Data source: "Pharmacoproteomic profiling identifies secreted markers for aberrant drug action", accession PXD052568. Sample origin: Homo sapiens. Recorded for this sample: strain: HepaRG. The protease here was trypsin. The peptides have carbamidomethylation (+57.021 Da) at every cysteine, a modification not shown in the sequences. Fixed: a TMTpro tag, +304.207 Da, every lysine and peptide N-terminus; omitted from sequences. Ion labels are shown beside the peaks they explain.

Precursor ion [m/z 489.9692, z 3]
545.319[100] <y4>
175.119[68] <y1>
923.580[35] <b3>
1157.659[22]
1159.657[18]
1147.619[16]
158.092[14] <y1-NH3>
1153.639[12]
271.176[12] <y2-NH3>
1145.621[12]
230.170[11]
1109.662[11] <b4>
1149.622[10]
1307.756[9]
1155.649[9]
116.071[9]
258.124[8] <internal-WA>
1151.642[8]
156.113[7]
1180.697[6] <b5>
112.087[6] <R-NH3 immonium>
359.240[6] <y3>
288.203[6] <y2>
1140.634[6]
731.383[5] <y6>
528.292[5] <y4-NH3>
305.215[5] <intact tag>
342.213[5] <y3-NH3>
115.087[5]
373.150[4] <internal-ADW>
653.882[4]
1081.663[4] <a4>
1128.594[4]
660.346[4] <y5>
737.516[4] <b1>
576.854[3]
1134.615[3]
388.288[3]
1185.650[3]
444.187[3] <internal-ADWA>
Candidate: KADWALR
Conf.: firm, 99%
Competing matches: none close
Modified residues: only the fixed ones; Chemical formula: C55[13C]14H112N14[15N]4O16; Monoisotopic mass: 1466.8855 Da; Precursor mass error: +0.2 ppm; Explained intensity: 64%; Bond coverage: 6 of 6; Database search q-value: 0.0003; Neutral mass: 1466.886 Da